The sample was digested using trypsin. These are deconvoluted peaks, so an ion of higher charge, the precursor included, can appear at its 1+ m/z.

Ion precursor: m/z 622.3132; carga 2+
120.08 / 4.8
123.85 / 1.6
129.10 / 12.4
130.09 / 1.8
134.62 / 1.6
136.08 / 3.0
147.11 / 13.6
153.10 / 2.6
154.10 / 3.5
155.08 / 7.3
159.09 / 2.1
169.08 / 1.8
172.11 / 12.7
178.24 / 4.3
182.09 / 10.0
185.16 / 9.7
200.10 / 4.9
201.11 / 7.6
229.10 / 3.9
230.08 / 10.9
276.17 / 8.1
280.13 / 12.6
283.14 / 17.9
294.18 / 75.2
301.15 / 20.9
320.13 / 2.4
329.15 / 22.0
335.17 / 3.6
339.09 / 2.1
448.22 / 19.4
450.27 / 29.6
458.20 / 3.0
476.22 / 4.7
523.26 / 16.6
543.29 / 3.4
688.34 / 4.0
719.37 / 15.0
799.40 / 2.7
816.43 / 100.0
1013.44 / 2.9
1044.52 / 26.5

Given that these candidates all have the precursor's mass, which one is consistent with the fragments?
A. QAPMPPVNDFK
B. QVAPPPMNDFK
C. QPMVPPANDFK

The answer is A. b and y ions matched in the spectrum: 6 for A, 3 for B and 3 for C.

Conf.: 0.99
Marked peaks:
120.08 Imm-F
129.10 y1-H2O+
130.09 y1-NH3+
147.11 y1+
172.11 a2+
182.09 b2-H2O+
200.10 b2+
201.11 int(PM-CO)
229.10 int(PM)
230.08 int(ND)
276.17 y2-H2O+
280.13 b3-NH3+
294.18 y2+
329.15 int(VND)
476.22 int(VNDF)
719.37 y6+
799.40 y7-NH3+
816.43 y7+
1044.52 y9+